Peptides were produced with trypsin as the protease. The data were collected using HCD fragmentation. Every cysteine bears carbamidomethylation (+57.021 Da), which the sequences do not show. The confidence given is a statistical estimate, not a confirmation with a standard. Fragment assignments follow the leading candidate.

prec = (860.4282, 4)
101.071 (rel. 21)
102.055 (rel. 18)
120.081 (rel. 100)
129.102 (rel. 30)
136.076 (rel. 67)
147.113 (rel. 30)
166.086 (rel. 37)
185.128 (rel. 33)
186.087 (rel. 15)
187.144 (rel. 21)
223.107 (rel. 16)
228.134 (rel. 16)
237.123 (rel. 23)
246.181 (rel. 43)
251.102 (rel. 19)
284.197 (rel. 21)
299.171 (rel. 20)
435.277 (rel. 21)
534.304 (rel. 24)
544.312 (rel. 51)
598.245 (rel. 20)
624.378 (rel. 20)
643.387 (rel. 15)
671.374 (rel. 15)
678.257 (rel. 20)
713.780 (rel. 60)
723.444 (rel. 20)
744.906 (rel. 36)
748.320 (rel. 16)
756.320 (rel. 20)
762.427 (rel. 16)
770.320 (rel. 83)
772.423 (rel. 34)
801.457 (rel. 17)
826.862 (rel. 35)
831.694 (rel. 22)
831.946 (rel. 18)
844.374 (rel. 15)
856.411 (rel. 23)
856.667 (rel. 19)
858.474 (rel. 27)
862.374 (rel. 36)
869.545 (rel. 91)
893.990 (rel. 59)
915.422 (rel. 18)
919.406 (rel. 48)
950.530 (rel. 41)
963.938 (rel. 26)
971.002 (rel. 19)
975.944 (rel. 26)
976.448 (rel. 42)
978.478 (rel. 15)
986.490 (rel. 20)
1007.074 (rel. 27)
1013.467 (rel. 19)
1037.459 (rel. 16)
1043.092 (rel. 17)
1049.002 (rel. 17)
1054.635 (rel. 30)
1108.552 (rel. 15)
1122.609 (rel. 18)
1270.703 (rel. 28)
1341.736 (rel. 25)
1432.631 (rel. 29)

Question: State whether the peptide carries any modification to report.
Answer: No, nothing to report.

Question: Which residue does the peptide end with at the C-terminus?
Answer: Residue: lysine (K).

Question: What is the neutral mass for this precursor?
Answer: The m/z less the proton mass (1.00728), all multiplied by 4, is 3437.684 Da.

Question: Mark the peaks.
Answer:
120.08	imm. F
869.55	y8
770.32	b12²⁺
136.08	imm. Y
713.78	b11²⁺
893.99	y17²⁺
919.41	b15²⁺
246.18	y2
976.45	b16²⁺ M+1
950.53	y18²⁺
744.91	y14²⁺
862.37	b14²⁺
826.86	b13²⁺
185.13	int. AL
129.10	y1-H2O
147.11	y1
1054.64	y10
1270.70	y12
858.47	y16²⁺
1007.07	y19²⁺
975.94	b16²⁺
1341.74	y13
435.28	y8²⁺
101.07	imm. Q
678.26	b10²⁺
299.17	int. LAN
598.25	b9²⁺
251.10	b2
1122.61	y21²⁺
102.06	imm. E
223.11	a2
228.13	int. NL
671.37	y13²⁺
186.09	int. AN

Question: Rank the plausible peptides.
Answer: YSEKCHDFQCALLANLFASEGQPGKVIEVK - very strong, 99%

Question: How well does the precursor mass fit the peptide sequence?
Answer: Against the calculated m/z of 860.4260, the error is +2.6 ppm.

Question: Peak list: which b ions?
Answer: b2, b9, b10, b11, b12, b13, b14, b15 and b16.

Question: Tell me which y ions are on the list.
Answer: y1, y2, y8, y10, y12, y13, y14, y16, y17, y18, y19 and y21.